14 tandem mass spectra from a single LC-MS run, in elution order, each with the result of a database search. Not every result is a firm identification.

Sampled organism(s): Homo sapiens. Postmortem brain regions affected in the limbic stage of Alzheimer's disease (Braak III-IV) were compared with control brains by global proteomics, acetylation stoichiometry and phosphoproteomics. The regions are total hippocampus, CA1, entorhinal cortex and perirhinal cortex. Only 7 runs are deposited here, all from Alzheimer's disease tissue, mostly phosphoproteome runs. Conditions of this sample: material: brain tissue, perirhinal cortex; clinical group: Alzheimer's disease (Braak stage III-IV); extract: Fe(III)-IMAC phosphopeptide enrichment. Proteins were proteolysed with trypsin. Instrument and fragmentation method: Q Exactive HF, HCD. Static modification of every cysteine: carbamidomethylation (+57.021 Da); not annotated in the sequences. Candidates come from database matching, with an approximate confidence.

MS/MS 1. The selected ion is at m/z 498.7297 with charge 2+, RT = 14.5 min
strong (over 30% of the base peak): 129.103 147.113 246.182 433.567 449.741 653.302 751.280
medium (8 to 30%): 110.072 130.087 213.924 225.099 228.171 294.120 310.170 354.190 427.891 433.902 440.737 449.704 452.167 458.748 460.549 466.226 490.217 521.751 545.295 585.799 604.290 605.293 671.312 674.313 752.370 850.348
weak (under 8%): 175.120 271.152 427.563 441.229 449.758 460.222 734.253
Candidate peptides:
- NRT(ph)PSDVK (medium, 75%)
Neutral mass: 995.445 Da
Annotation: 129.103 -> y1-H2O, 130.087 -> y1-NH3, 147.113 -> y1, 228.171 -> y2-H2O, 246.182 -> y2, 271.152 -> b2, 354.190 -> b3-H3PO4, 449.741 -> prec-H3PO4^2, 452.167 -> b3, 490.217 -> prec-NH3^2, 545.295 -> y5, 653.302 -> b6-H3PO4, 734.253 -> b6-NH3, 751.280 -> b6, 752.370 -> b7-H3PO4, 850.348 -> b7

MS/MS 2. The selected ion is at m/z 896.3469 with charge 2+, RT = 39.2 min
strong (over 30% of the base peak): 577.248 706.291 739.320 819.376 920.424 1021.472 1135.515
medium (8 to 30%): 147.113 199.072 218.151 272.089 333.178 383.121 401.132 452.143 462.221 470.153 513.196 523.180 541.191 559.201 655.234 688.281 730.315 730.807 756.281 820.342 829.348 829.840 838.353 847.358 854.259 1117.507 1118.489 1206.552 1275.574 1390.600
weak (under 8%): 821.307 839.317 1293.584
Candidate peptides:
- ESS(ph)DSANTTIEDEDAK (medium, 70%)
- ES(ph)SDSANTTIEDEDAK (very low, 15%)
- ESSDS(ph)ANTTIEDEDAK (very low, 10%)
The doubt is over which residue is modified.
Neutral mass: 1790.679 Da
Annotation, assuming the first: 147.113 -> y1, 199.072 -> b2-H2O, 218.151 -> y2, 333.178 -> y3, 401.132 -> b4-H3PO4, 462.221 -> y4, 559.201 -> b6-H3PO4, 577.248 -> y5, 688.281 -> y6-H2O, 706.291 -> y6, 739.320 -> y14-H3PO4^2, 819.376 -> y7, 847.358 -> prec-H3PO4^2, 854.259 -> b8-H2O, 920.424 -> y8, 1021.472 -> y9, 1117.507 -> y10-H2O, 1118.489 -> y10-NH3, 1135.515 -> y10, 1206.552 -> y11, 1275.574 -> y12-H2O, 1293.584 -> y12, 1390.600 -> y13-H2O

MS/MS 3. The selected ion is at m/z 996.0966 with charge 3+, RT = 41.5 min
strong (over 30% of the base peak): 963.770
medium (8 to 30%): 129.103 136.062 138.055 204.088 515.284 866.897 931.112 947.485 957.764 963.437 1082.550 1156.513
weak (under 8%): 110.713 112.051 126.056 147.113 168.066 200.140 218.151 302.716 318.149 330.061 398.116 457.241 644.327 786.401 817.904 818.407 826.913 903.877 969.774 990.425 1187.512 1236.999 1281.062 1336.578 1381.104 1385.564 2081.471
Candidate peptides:
- KAEGAATEEEGT(ph)PKES(ph)EPQAAAEPAEAK (medium, 65%)
- KAEGAAT(ph)EEEGTPKES(ph)EPQAAAEPAEAK (very low, 20%)
The doubt is over which residue is modified.
Neutral mass: 2985.268 Da
Annotation, assuming the first: 129.103 -> y1-H2O, 147.113 -> y1, 200.140 -> b2, 218.151 -> y2, 457.241 -> b5, 515.284 -> y5, 644.327 -> y6, 786.401 -> y8, 817.904 -> y16-H3PO4^2, 818.407 -> y16-H3PO4^2+i, 866.897 -> y16^2, 903.877 -> b17-H3PO4^2, 963.437 -> prec-H3PO4^3, 990.425 -> prec-NH3^3, 1082.550 -> y11, 1156.513 -> b12-H3PO4, 1187.512 -> b23-H3PO4^2, 1385.564 -> y26-NH3^2

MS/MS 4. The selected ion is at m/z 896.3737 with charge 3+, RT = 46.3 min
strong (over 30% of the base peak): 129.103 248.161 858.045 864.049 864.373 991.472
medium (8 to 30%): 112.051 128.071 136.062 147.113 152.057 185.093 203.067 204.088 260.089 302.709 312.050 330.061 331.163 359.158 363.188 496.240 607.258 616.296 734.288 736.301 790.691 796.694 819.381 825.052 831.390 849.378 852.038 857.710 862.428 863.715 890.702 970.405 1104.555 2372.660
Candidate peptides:
- SDGVKES(ph)SES(ph)TNTTIEDEDTKVR (very low, 10%)
- SDGVKES(ph)S(ph)ESTNTTIEDEDTKVR (very low, 10%)
- SDGVKESS(ph)ES(ph)TNTTIEDEDTKVR (very low, 10%)
- SDGVKESSES(ph)TNT(ph)TIEDEDTKVR (very low, 5%)
The doubt is over which residue is modified.
Neutral mass: 2686.099 Da
Annotation, assuming the first: 203.067 -> b2, 260.089 -> b3, 331.163 -> a4, 359.158 -> b4, 496.240 -> y8^2, 616.296 -> b6, 862.428 -> y7, 863.715 -> prec-H3PO4^3, 890.702 -> prec-NH3^3, 991.472 -> y8, 1104.555 -> y9

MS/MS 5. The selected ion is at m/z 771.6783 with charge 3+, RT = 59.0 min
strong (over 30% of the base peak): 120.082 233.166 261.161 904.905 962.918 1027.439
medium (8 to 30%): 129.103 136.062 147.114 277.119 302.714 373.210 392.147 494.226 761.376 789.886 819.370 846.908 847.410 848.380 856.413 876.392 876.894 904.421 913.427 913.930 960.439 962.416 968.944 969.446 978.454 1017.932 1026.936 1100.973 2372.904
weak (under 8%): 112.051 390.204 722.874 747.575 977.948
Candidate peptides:
- LFEDGGGGGGGSGGGGRPTLSS(ph)PEK (low, 60%)
- LFEDGGGGGGGSGGGGRPTLS(ph)SPEK (very low, 15%)
- LFEDGGGGGGGSGGGGRPT(ph)LSSPEK (very low, 5%)
The doubt is over which residue is modified.
Neutral mass: 2312.013 Da
Annotation, assuming the first: 120.082 -> Imm-F, 129.103 -> y1-H2O, 147.114 -> y1, 233.166 -> a2, 261.161 -> b2, 277.119 -> internal-FE, 373.210 -> y3, 390.204 -> b3, 392.147 -> internal-FED, 819.370 -> y18^2, 876.392 -> y20^2, 876.894 -> y20^2+i, 904.905 -> y21^2, 913.427 -> y22-H3PO4^2, 913.930 -> y22-H3PO4^2+i, 962.416 -> y22^2, 962.918 -> y22^2+i, 977.948 -> y23-H3PO4^2, 978.454 -> y23-H3PO4^2+i, 1017.932 -> y23-H2O^2, 1026.936 -> y23^2, 1027.439 -> y23^2+i

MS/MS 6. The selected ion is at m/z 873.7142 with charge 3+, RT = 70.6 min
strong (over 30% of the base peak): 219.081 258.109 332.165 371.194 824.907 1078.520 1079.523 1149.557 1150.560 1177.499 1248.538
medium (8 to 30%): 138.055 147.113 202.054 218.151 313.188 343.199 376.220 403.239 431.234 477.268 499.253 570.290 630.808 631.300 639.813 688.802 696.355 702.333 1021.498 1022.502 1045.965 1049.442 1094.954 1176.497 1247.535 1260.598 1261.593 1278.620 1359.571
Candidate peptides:
- AM(ox)IVPSS(ph)PSKTPEEVS(ph)TPAEEEK (very low, 15%)
- AM(ox)IVPSSPSKT(ph)PEEVS(ph)TPAEEEK (very low, 10%)
- AM(ox)IVPSSPSKTPEEVS(ph)T(ph)PAEEEK (very low, 10%)
- AM(ox)IVPSS(ph)PSKTPEEVST(ph)PAEEEK (very low, 5%)
The doubt is over which residue is modified.
Neutral mass: 2618.121 Da
Annotation, assuming the first: 147.113 -> y1, 219.081 -> b2, 332.165 -> b3, 403.239 -> a4, 431.234 -> b4, 702.333 -> y6, 1045.965 -> y19-H3PO4^2, 1094.954 -> y19^2

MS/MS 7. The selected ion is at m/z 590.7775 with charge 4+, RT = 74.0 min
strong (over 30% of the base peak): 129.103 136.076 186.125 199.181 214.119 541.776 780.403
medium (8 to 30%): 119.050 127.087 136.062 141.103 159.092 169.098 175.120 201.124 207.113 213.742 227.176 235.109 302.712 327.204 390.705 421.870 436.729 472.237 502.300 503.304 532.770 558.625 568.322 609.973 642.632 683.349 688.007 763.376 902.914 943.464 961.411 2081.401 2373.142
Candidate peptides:
- NVIIWGNHSS(ph)TQYPDVNHAK (very low, 35%)
- NVIIWGNHS(ph)STQYPDVNHAK (very low, 35%)
- NVIIWGNHSST(ph)QYPDVNHAK (very low, 15%)
The doubt is over which residue is modified.
Neutral mass: 2359.081 Da
Annotation, assuming the first: 129.103 -> y1-H2O, 136.076 -> Imm-Y, 159.092 -> Imm-W, 186.125 -> a2, 199.181 -> internal-II-CO, 201.124 -> y2-NH3, 214.119 -> b2, 227.176 -> internal-II, 327.204 -> b3, 390.705 -> y7^2, 472.237 -> y8^2, 568.322 -> y5, 683.349 -> y6, 763.376 -> y7-NH3, 780.403 -> y7, 943.464 -> y8

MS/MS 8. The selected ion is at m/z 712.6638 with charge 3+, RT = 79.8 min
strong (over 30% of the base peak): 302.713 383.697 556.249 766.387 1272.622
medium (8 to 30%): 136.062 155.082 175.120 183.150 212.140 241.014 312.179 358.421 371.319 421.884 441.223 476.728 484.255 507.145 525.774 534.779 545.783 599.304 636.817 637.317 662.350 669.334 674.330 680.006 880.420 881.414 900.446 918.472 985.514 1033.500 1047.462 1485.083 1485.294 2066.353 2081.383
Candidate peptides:
- GS(ph)LDYRPLTTADPIDEHR (fairly high, 85%)
- GSLDYRPLT(ph)TADPIDEHR (very low, 10%)
- GSLDYRPLTT(ph)ADPIDEHR (very low, 5%)
The doubt is over which residue is modified.
PTMs: phosphorylation on S2; Elemental formula: C88H139N26O34P; Cleavages seen: 8 of 17; Neutral mass: 2134.970 Da; Order not shown by the fragments: G1-T10
Annotation, assuming the first: 175.120 -> y1, 312.179 -> y2, 383.697 -> y6^2, 441.223 -> y3, 476.728 -> y8^2, 556.249 -> y4, 599.304 -> internal-PLTTAD, 636.817 -> b12-H3PO4^2, 637.317 -> b12-H3PO4^2+i, 669.334 -> y5, 674.330 -> b6-H3PO4, 680.006 -> prec-H3PO4^3, 766.387 -> y6, 881.414 -> y7, 985.514 -> b9-H3PO4, 1272.622 -> b12-H3PO4

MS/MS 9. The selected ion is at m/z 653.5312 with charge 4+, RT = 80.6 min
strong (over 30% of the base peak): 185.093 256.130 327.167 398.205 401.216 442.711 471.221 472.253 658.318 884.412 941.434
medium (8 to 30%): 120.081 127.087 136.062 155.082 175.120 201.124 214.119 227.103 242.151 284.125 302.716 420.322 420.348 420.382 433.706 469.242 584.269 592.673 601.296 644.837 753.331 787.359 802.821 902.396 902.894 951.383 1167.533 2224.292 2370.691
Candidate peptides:
- (ac)-AAAAAAGPSPGSGPGDS(ph)PEGPEGEAPER (fairly high, 95%)
PTMs: acetylation on the N-terminus and phosphorylation on S17; Elemental formula: C104H160N31O46P; Cleavages seen: 15 of 27; Neutral mass: 2610.096 Da; Order not shown by the fragments: A1-A2, G7-S9, P10-S17, P18-E19, P26-E27
Annotation: 127.087 -> internal-GP-CO, 155.082 -> internal-GP, 175.120 -> y1, 185.093 -> b2, 214.119 -> internal-AAA, 227.103 -> internal-PE, 256.130 -> b3, 284.125 -> internal-PEG, 327.167 -> b4, 398.205 -> b5, 401.216 -> y3, 433.706 -> y8-H2O^2, 442.711 -> y8^2, 469.242 -> b6, 471.221 -> y9^2, 472.253 -> y4, 584.269 -> y11^2, 601.296 -> y5, 658.318 -> y6, 753.331 -> y15-H3PO4^2, 787.359 -> y7, 884.412 -> y8, 902.396 -> y19-H3PO4^2, 902.894 -> y19-H3PO4^2+i, 941.434 -> y9, 951.383 -> y19^2, 1167.533 -> y11

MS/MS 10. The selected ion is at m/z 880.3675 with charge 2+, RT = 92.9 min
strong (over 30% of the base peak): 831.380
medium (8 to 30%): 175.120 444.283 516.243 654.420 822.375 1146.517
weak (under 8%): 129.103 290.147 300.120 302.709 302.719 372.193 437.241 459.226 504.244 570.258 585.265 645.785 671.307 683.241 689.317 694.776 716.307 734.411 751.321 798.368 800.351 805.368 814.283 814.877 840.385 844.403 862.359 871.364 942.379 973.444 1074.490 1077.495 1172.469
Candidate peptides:
- (pyro)-QFLSETEKMS(ph)PEDR (high, 99%)
PTMs: cyclisation to pyroglutamate on the N-terminus and phosphorylation on S10; Elemental formula: C71H111N18O30PS; Cleavages seen: 11 of 13; Neutral mass: 1758.720 Da; Order not shown by the fragments: Q1-F2, P11-E12
Annotation: 175.120 -> y1, 290.147 -> y2, 372.193 -> b3, 459.226 -> b4, 516.243 -> y4, 570.258 -> b5-H2O, 585.265 -> y5-H3PO4, 645.785 -> y11-H3PO4^2, 671.307 -> b6-H2O, 683.241 -> y5, 689.317 -> b6, 694.776 -> y11^2, 716.307 -> y6-H3PO4, 751.321 -> y12^2, 800.351 -> b7-H2O, 814.283 -> y6, 831.380 -> prec-H3PO4^2, 844.403 -> y7-H3PO4, 871.364 -> prec-H2O^2, 942.379 -> y7, 973.444 -> y8-H3PO4, 1074.490 -> y9-H3PO4, 1077.495 -> b9, 1146.517 -> b10-H3PO4, 1172.469 -> y9

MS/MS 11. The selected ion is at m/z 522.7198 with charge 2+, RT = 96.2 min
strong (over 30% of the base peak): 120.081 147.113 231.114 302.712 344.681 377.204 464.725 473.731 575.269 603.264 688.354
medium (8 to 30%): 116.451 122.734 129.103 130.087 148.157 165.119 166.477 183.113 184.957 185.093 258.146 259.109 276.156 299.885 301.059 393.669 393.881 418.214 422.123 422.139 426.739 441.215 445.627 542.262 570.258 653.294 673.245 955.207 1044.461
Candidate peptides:
- (pyro)-QFLS(ph)ETEK (high, 99%)
PTMs: cyclisation to pyroglutamate on the N-terminus and phosphorylation on S4; Elemental formula: C43H66N9O19P; Cleavages seen: 5 of 7; Neutral mass: 1043.425 Da; Order not shown by the fragments: Q1-F2, S4-E5
Annotation: 120.081 -> Imm-F, 129.103 -> y1-H2O, 130.087 -> y1-NH3, 147.113 -> y1, 231.114 -> a2, 258.146 -> y2-H2O, 259.109 -> b2, 276.156 -> y2, 344.681 -> y6-H3PO4^2, 377.204 -> y3, 393.669 -> y6^2, 418.214 -> y7-H3PO4^2, 441.215 -> b4-H3PO4, 473.731 -> prec-H3PO4^2, 570.258 -> b5-H3PO4, 575.269 -> y5-H3PO4, 673.245 -> y5, 688.354 -> y6-H3PO4

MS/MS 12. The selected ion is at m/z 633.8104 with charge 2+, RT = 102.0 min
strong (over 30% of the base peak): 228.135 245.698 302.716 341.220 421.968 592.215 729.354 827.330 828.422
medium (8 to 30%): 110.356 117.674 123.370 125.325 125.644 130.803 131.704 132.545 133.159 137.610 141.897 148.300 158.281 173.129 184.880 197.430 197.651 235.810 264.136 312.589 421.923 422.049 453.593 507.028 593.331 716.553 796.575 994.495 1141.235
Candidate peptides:
- LNLVDLAGS(ph)ER (fairly high, 85%)
- INLVDLAGS(ph)ER (very low, 5%)
The sequence fits with Ile and with Leu.
PTMs: phosphorylation on S9; Elemental formula: C50H88N15O21P; Cleavages seen: 3 of 10; Neutral mass: 1265.606 Da; Order not shown by the fragments: L1-N2, D5-R11
Annotation, assuming the first: 228.135 -> b2, 341.220 -> b3, 729.354 -> y7-H3PO4, 827.330 -> y7, 828.422 -> y8-H3PO4

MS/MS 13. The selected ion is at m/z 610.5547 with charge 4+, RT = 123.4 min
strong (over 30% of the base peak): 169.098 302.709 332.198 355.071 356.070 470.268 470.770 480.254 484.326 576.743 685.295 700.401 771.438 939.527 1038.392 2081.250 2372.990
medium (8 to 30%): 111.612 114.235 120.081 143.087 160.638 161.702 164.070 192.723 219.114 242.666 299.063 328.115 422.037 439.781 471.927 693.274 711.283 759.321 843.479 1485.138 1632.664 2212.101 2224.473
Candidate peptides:
- RGSS(ph)GSVDETLFALPAASEPVIR (very low, 25%)
- RGS(ph)SGSVDETLFALPAASEPVIR (very low, 25%)
- RGSSGS(ph)VDETLFALPAASEPVIR (very low, 5%)
The doubt is over which residue is modified.
Neutral mass: 2438.190 Da
Annotation, assuming the first: 120.081 -> Imm-F, 242.666 -> y4^2, 332.198 -> internal-LFA, 470.268 -> y9^2, 470.770 -> y9^2+i, 484.326 -> y4, 685.295 -> b13-H2O^2, 693.274 -> b7-H2O, 700.401 -> y6, 711.283 -> b7, 771.438 -> y7, 939.527 -> y9, 1038.392 -> b10-H2O

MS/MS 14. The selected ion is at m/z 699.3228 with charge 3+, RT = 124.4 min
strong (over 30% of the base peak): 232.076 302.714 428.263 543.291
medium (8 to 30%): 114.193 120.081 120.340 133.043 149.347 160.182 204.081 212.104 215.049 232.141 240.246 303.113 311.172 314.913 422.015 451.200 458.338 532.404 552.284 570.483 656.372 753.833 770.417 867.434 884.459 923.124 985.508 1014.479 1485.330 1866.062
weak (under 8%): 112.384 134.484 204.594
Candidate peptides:
- ACADATLS(ph)QITNNIDPVGR (low, 60%)
- ACADAT(ph)LSQITNNIDPVGR (very low, 35%)
The doubt is over which residue is modified.
Neutral mass: 2094.947 Da
Annotation, assuming the first: 133.043 -> Imm-C(cam), 204.081 -> a2, 232.076 -> b2, 232.141 -> y2, 303.113 -> b3, 428.263 -> y4, 543.291 -> y5, 656.372 -> y6, 770.417 -> y7, 867.434 -> y8-NH3, 884.459 -> y8, 985.508 -> y9